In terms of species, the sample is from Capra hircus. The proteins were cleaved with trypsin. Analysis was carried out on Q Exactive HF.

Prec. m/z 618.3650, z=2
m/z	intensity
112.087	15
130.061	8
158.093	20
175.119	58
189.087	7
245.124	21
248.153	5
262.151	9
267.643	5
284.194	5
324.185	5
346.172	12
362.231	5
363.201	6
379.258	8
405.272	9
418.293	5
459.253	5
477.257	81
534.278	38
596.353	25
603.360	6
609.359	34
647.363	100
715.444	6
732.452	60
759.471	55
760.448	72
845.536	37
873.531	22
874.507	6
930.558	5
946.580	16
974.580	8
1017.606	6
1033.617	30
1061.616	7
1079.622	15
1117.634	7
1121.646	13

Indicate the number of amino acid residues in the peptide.
It contains 8 residues.

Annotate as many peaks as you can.
  175.119 y1 +R
  262.151 y2 +S
  363.201 y3 +T
  759.471 y7
  477.257 b1 +(+304.21)-D(+57.02)
  534.278 b2 +G
  647.363 b3 +L
  760.448 b4 +I
  873.531 b5 +L
  974.580 b6 +T
  1061.616 b7 +S
  158.093 y1-NH3
  245.124 y2-NH3
  346.172 y3-NH3
  459.253 y4-NH3
  732.452 a4
  845.536 a5
  946.580 a6
  1033.617 a7
  609.359 precursor-H2O++
  189.087 int. TS
  284.194 int. GLI
  112.087 imm. R-NH3

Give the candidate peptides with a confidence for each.
  (+304.21)-D(+57.02)GLILTSR - 90%

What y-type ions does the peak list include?
y1, y2, y3 and y7.